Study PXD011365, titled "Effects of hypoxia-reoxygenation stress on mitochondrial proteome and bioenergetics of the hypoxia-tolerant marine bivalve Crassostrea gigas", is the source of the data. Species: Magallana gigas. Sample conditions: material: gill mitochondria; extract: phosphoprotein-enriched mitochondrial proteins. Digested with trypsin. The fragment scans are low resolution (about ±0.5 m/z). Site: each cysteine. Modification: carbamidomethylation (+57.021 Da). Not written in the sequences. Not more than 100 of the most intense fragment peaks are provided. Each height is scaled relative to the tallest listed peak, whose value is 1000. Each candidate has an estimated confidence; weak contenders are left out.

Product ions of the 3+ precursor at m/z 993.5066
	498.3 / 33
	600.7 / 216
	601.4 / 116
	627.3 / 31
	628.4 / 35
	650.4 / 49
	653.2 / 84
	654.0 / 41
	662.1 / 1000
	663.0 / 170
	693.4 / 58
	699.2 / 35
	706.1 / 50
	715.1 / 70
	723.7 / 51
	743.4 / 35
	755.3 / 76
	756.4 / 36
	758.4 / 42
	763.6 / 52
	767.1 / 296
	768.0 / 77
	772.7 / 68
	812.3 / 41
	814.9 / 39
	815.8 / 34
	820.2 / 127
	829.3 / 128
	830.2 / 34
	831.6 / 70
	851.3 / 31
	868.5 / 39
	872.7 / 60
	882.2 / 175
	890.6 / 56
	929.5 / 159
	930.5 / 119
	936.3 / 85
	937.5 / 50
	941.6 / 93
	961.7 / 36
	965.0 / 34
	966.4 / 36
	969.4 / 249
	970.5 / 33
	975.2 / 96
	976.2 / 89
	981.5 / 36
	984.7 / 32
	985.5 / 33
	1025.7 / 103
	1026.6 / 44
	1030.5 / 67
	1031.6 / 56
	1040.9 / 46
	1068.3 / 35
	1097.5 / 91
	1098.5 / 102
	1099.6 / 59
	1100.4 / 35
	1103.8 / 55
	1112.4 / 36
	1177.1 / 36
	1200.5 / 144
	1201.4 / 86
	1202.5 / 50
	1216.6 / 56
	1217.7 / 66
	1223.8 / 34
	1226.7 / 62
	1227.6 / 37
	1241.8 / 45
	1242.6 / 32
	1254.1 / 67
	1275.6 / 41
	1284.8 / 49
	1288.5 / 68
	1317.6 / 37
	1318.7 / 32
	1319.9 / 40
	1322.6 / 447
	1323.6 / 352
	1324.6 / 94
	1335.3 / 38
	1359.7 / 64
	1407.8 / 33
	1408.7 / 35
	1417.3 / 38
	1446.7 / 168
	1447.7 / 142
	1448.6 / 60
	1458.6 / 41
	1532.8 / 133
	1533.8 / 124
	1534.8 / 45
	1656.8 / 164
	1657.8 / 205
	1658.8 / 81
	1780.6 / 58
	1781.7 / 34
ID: VSADRLTSVTWTEPIPQGATIQESTYK [99%]
Chemical formula: C131H208N34O45 | Calculated monoisotopic mass: 2977.5033 Da | Mass error: -1.8 ppm | Explained intensity: 54% | Bond coverage: 14 of 26 | Order not fixed by the main ion series: V1-T7, S8-V9, P14-I15, P16-Q17, G18-A19, T20-I21, Y26-K27
Labelled peaks:
y_12 2+: 662.1
y_12: 1322.6
y_12 isotope: 1323.6
y_14 2+: 767.1
y_8: 969.4
b_15 isotope: 1657.8
y_16 2+: 882.2
b_13: 1446.7
b_15: 1656.8
b_9: 929.5
b_13 isotope: 1447.7
y_14: 1532.8
b_15 2+: 829.3
y_14 isotope: 1533.8
b_9 isotope: 930.5
y_18 2+: 1025.7
y_17 2+: 975.2
b_17 2+: 941.6
y_10: 1097.5
y_6: 755.3
b_10: 1030.5
b_11: 1216.6
b_24 2+: 1284.8
b_25 2+: 1335.3
b_12: 1317.6
y_6 isotope: 756.4
b_7: 743.4
y_8 isotope: 970.5
y_4: 498.3
b_12 isotope: 1318.7
y_5: 627.3